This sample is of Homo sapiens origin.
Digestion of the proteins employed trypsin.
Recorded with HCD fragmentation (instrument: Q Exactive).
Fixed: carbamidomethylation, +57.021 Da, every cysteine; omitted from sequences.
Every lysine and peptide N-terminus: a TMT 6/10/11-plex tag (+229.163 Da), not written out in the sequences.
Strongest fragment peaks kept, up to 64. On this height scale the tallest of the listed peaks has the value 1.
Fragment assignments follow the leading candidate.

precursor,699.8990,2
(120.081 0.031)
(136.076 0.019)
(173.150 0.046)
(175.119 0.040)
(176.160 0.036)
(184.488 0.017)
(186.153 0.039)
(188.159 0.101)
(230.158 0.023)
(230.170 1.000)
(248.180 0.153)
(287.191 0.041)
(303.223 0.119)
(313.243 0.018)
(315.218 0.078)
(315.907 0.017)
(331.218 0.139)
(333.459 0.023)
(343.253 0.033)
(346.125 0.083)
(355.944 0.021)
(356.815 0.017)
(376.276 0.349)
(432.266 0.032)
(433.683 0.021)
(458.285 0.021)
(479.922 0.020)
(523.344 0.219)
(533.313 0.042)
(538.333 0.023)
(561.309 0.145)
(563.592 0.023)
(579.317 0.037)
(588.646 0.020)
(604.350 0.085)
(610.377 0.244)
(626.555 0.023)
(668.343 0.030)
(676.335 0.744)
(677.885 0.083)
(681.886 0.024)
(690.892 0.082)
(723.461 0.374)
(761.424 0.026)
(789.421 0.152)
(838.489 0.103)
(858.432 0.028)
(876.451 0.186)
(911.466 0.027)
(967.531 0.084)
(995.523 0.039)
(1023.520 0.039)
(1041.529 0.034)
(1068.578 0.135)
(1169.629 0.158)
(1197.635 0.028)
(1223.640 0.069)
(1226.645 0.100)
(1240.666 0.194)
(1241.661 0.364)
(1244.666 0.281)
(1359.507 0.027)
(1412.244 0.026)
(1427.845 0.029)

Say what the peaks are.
[(376.276, "y(1)"), (523.344, "y(2)"), (610.377, "y(3)"), (723.461, "y(4)"), (838.489, "y(5)"), (967.531, "y(6)"), (1068.578, "y(7)"), (331.218, "b(1)"), (432.266, "b(2)"), (561.309, "b(3)"), (676.335, "b(4)"), (789.421, "b(5)"), (876.451, "b(6)"), (1023.520, "b(7)"), (303.223, "a(1)"), (533.313, "a(3)"), (761.424, "a(5)"), (995.523, "a(7)"), (690.892, "parent-H2O^2"), (346.125, "int TED"), (120.081, "imm F"), (230.170, "intact tag")]

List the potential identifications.
TTEDLSFK (prob. 0.99)

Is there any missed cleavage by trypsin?
The peptide contains none.

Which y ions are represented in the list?
y1, y2, y3, y4, y5, y6 and y7.

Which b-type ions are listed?
b1, b2, b3, b4, b5, b6 and b7.

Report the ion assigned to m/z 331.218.
Peak m/z 331.218 -> b(1): the first residue (T), charge 1+.